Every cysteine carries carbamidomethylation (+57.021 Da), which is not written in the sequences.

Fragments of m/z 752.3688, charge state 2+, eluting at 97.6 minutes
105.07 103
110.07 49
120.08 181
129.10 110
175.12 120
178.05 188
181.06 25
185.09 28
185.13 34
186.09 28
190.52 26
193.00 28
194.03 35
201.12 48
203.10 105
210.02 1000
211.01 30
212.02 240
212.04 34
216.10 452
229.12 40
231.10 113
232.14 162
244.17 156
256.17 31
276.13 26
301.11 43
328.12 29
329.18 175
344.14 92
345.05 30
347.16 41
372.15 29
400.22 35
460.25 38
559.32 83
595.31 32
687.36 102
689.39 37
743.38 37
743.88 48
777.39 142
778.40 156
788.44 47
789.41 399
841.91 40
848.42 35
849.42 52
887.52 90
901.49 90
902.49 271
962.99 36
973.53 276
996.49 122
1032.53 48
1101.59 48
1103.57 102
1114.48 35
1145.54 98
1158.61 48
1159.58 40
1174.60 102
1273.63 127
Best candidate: TEDGQALTEVLDGR
P(correct): 99%
Chemical formula: C61H102N18O26 | Monoisotopic mass: 1502.7213 Da | Mass error: +1.2 ppm | Matched intensity: 29% | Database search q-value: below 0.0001 | Organism: Pseudomonas aeruginosa | Order not shown by the fragments: T1-E2, T8-E9
Annotated peaks:
- y1, 175.12
- y2, 232.14
- y3, 347.16
- y4, 460.25
- y5, 559.32
- y7, 789.41
- y8, 902.49
- y9, 973.53
- y10, 1101.59
- y11, 1158.61
- y12, 1273.63
- b2, 231.10
- b3-H2O, 328.12
- a2, 203.10
- int. DGQ, 301.11
- int. DGQA, 372.15

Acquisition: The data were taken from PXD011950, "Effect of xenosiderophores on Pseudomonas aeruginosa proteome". Sample species: Pseudomonas aeruginosa PAO1. The sample: strain: PAO1; material: cell lysate; medium: iron-starvation medium. Enzyme used for proteolysis: trypsin. Recorded on Q Exactive.